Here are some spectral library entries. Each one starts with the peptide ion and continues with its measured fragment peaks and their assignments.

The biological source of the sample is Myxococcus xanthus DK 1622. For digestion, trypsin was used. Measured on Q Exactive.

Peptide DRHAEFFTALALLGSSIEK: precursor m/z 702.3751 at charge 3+
* 147.1134, 12 y1
* 157.1340, 11 int. AL-CO
* 159.0926, 4
* 163.1115, 16
* 169.1338, 8
* 173.1290, 10 int. SI-CO
* 175.1193, 21
* 183.1496, 65
* 185.1288, 13 int. AL
* 185.1651, 5
* 197.1288, 11
* 201.1248, 5 int. SI
* 211.1441, 70
* 215.1394, 41 int. IE-CO
* 227.4078, 5
* 233.1652, 5
* 240.1349, 8
* 243.1345, 18 int. IE
* 258.1453, 12 y2-H2O
* 276.1568, 16 y2
* 305.1402, 4 b5++
* 310.2128, 15
* 322.1754, 17
* 327.1667, 4
* 340.1864, 5
* 378.6750, 12 b6++
* 435.2620, 8
* 438.2119, 14
* 452.2076, 15 b7++
* 460.2690, 4
* 476.2691, 10 y4
* 480.2326, 10 b4
* 493.7277, 86 b8-H2O++
* 502.7316, 28 b8++
* 516.2382, 8
* 524.2574, 4
* 529.2465, 55 b9-H2O++
* 531.3033, 9
* 538.2518, 58 b9++
* 563.3041, 15 y5
* 581.3257, 35
* 594.7939, 32 b10++
* 609.2743, 14 b5
* 618.3334, 18
* 620.3257, 81 y6
* 630.3121, 35 b11++
* 686.8535, 8 b12++
* 700.3355, 8
* 733.4084, 52 y7
* 756.3367, 15 b6
* 765.4001, 19
* 846.4948, 29 y8
* 852.4364, 100
* 903.4130, 10 b7
* 917.5309, 29 y9
* 951.5039, 71
* 1004.4545, 4 b8
* 1030.6179, 13 y10
* 1064.5918, 18
* 1075.4874, 28 b9
* 1161.6443, 27
* 1188.5750, 8 b10
* 1231.6069, 9
* 1259.6146, 19 b11
Reliability: high, 99%